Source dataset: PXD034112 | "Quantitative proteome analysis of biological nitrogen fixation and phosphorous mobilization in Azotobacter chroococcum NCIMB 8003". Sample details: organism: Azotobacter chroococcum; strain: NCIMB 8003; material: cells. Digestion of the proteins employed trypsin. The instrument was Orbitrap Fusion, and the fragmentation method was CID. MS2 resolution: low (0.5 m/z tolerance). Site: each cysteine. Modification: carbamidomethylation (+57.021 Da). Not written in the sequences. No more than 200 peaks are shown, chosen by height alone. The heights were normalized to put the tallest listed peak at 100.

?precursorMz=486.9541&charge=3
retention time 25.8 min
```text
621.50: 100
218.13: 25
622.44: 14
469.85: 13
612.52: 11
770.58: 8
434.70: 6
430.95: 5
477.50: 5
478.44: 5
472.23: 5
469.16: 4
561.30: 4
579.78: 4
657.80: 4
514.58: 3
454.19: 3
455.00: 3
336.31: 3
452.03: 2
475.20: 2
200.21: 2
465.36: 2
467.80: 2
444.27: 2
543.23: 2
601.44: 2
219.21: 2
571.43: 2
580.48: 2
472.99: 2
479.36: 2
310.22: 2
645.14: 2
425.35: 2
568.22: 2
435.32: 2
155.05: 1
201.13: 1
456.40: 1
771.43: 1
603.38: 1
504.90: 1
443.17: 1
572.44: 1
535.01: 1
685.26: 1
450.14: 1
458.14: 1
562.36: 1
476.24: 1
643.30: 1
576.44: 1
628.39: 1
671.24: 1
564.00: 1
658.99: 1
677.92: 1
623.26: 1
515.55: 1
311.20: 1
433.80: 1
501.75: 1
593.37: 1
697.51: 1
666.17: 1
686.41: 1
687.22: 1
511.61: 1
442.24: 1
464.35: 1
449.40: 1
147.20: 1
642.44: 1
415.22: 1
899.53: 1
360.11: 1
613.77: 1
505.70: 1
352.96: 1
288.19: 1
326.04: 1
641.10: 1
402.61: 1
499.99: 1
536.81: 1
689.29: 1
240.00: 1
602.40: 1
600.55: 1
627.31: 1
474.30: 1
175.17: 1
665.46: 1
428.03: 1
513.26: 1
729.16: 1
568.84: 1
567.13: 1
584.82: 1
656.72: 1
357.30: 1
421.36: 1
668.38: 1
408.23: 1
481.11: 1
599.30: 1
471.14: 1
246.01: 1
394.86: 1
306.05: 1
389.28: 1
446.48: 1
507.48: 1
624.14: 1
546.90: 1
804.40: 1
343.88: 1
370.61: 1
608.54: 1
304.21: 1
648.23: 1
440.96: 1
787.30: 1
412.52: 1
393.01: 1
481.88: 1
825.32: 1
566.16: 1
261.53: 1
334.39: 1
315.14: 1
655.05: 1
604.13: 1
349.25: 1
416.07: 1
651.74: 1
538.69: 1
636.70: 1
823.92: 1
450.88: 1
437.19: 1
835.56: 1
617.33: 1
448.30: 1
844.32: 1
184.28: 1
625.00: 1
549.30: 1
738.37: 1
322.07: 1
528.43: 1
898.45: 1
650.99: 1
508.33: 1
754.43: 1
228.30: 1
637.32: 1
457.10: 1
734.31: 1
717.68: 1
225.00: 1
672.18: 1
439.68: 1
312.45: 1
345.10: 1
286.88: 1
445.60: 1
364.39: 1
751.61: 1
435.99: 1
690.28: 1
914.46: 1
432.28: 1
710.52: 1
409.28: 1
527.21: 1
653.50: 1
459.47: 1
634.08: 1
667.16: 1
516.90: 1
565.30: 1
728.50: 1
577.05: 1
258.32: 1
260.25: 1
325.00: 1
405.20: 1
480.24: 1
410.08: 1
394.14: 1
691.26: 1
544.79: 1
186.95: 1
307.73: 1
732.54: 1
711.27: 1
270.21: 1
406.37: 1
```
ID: GSIVRGTVKEVDAK
Estimated probability: 0.99
Runners-up: none found
Elemental formula: C62H111N19O21
Calculated monoisotopic mass: 1457.8202 Da
Matched intensity: 45%
Bonds covered: 7 of 13
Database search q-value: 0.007
Order not fixed by the main ion series: G1-S2, V4-T7, V11-D12, A13-K14
Matched peaks: 200.21 y2-H2O, 218.13 y2, 336.31 b7^2, 514.58 b10^2, 561.30 y5, 562.36 y5 isotope, 601.44 y11^2, 612.52 b12-H2O^2, 621.50 b12^2, 657.80 y12^2, 770.58 b8, 771.43 b8 isotope